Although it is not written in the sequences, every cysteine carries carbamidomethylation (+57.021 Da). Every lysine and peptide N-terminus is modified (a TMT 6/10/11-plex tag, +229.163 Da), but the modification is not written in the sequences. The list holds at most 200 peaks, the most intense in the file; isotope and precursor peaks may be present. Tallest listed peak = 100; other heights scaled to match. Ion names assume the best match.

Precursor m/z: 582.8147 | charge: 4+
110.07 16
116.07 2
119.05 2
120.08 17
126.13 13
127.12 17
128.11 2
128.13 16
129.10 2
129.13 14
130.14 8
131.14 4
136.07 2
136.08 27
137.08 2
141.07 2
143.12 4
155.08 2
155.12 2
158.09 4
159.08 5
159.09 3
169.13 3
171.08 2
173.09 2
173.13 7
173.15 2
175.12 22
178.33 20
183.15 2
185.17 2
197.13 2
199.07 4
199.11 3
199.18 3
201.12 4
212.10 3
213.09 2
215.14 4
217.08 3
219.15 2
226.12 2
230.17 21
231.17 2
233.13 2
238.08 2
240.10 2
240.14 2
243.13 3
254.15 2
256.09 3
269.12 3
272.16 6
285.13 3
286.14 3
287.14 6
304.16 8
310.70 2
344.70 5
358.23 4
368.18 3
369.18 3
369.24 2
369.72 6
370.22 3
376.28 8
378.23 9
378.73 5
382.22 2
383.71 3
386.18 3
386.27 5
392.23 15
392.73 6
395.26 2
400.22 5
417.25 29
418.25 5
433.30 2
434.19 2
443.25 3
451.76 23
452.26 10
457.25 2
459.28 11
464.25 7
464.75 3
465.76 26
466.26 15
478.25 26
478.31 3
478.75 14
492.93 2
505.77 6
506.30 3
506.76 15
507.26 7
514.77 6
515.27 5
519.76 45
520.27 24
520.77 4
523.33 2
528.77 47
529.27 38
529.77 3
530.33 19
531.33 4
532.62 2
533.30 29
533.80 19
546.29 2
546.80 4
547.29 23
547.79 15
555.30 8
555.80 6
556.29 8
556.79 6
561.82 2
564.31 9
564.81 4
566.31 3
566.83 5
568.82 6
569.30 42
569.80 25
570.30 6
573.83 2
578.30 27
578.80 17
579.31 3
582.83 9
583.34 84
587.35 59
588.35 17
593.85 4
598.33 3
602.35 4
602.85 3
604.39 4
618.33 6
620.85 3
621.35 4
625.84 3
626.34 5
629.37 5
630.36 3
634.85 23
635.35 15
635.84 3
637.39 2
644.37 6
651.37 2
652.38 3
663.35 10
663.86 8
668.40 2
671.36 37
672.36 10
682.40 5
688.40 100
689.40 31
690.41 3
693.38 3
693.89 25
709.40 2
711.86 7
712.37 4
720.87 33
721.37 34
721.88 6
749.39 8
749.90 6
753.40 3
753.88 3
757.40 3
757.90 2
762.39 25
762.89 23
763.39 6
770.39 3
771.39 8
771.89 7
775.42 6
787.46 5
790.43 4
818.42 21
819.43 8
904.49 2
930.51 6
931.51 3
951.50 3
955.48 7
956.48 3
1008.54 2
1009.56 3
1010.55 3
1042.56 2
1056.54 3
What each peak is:
- y1 +R, 175.12
- y2 +E, 304.16
- y3 +L, 417.25
- y4 +L, 530.33
- y5 +G, 587.35
- y6 +T, 688.40
- y6++, 344.70
- y7 +V, 787.46
- b1 +Q, 358.23
- b2 +T, 459.28
- b4 +PD, 671.36
- b5 +F, 818.42
- b6 +H, 955.48
- b6++, 478.25
- b7 +T, 1056.54
- b7++, 528.77
- b8++ +V, 578.30
- b9++ +I, 634.85
- b10++ +G, 663.35
- b11++ +D, 720.87
- b12++ +T, 771.39
- y1-NH3, 158.09
- y2-NH3, 287.14
- y3-NH3, 400.22
- y10-H2O, 1042.56
- b7-H2O++, 519.76
- b8-H2O++, 569.30
- b9-H2O++, 625.84
- b9-NH3++, 626.34
- b11-H2O++, 711.86
- b12-H2O++, 762.39
- a5, 790.43
- int. TG-H2O, 141.07
- int. TG, 159.08
- int. TV-CO, 173.13
- int. DT-H2O, 199.07
- int. TP, 199.11
- int. TV, 201.12
- int. PD, 213.09
- int. LE-CO, 215.14
- int. DT, 217.08
- int. LE, 243.13
- int. TGL-H2O, 254.15
- int. TGL, 272.16
- int. FH, 285.13
- int. IGD, 286.14
- int. FHT, 386.18
- imm(H), 110.07
- imm(F), 120.08
- tag ion, 230.17
- reporter, 126.13
- reporter, 127.12
- reporter, 128.13
- reporter, 129.13
- reporter, 130.14
- reporter, 131.14
- tag ion isotope, 231.17
- y3 isotope, 418.25
- b6++ isotope, 478.75
- b7-H2O++ isotope, 520.27
- b7-H2O++ 2nd isotope, 520.77
- b7++ isotope, 529.27
- b7++ 2nd isotope, 529.77
- y4 isotope, 531.33
- b8-H2O++ isotope, 569.80
- b8-H2O++ 2nd isotope, 570.30
- b8++ isotope, 578.80
- y5 isotope, 588.35
- b9++ isotope, 635.35
- b9++ 2nd isotope, 635.84
- b10++ isotope, 663.86
- b4 isotope, 672.36
- y6 isotope, 689.40
- y6 2nd isotope, 690.41
- b11-H2O++ isotope, 712.37
- b11++ isotope, 721.37
- b11++ 2nd isotope, 721.88
- b12-H2O++ isotope, 762.89
- b12-H2O++ 2nd isotope, 763.39
- b12++ isotope, 771.89
- b5 isotope, 819.43
- b6 isotope, 956.48
Peptide candidates:
* QTPDFHTVIGDTVTGLLER (confidence 0.99)
Share of listed intensity explained: 61%; Source protein: Nucleolar protein 11 (NOL11, Q9H8H0); Residues: 425-443; Precursor neutral mass: 2327.230 Da; Order taken from the database: P3-D4

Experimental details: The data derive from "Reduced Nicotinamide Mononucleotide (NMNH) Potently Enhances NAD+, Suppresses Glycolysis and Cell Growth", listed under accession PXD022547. Origin (species): Homo sapiens. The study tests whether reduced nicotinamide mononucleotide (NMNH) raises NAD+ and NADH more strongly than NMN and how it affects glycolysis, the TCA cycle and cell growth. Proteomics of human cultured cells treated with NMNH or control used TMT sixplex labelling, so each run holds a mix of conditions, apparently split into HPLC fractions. Sample details: material: cultured cells. Digestion was done with trypsin. Which instrument and fragmentation? Orbitrap Fusion Lumos and HCD.